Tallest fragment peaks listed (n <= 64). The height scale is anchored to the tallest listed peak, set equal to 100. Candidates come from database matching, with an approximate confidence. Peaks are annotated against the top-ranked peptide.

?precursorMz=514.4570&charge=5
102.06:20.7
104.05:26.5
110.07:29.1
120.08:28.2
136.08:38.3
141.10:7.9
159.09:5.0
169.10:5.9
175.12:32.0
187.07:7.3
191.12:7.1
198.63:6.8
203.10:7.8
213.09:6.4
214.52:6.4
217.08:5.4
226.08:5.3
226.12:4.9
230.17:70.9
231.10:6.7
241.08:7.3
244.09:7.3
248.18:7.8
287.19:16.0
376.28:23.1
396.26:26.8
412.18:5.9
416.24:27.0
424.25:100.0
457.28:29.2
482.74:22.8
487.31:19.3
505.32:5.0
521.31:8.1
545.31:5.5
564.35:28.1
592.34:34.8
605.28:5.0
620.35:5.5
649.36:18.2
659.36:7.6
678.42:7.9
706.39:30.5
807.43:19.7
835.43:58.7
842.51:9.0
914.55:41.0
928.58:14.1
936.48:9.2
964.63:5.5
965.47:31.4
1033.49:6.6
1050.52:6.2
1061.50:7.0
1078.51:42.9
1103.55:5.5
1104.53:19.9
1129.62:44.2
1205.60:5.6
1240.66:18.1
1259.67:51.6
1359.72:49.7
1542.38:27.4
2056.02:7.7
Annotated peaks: {"175.12": "y1", "842.51": "y4", "457.28": "y5(2+)", "1129.62": "y7", "1359.72": "y9", "287.19": "b1", "424.25": "b2", "521.31": "b3", "592.34": "b4", "649.36": "b5", "706.39": "b6", "835.43": "b7", "482.74": "b8(2+)", "1078.51": "b9", "605.28": "b10(2+)", "678.42": "y3-17", "1240.66": "y8-18", "1061.50": "b9-17", "396.26": "a2", "564.35": "a4", "807.43": "a7", "1050.52": "a9", "141.10": "PA-28 internal", "169.10": "PA internal", "187.07": "GE internal", "203.10": "TE-28 internal", "213.09": "TE-18 internal", "217.08": "TD internal", "226.08": "EN-18 internal", "226.12": "PAG internal", "231.10": "TE internal", "244.09": "EN internal", "412.18": "PAGGE internal", "102.06": "immonium E", "104.05": "immonium M", "110.07": "immonium H", "120.08": "immonium F", "136.08": "immonium Y", "230.17": "whole tag"}
What it could be:
1) (tmt)-GHPAGGEENMTETDAFYK(tmt)R (very strong)
PTMs: a TMT 6/10/11-plex tag on the N-terminus and a TMT 6/10/11-plex tag on K18
Chemical formula: C105[13C]8H172N28[15N]2O36S
Error: +0.2 ppm
Share of listed intensity explained: 71%
Backbone bonds with an ion: 14 of 18
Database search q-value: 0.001
Protein's organism: Homo sapiens
Precursor neutral mass: 2567.249 Da
Order not fixed by the main ion series: T11-E12, T13-D14, F16-K18

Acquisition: This sample is of Homo sapiens origin. Proteins were proteolysed with trypsin. Acquisition instrument: Q Exactive HF-X. Note that fragments of known charge are reported as if singly charged.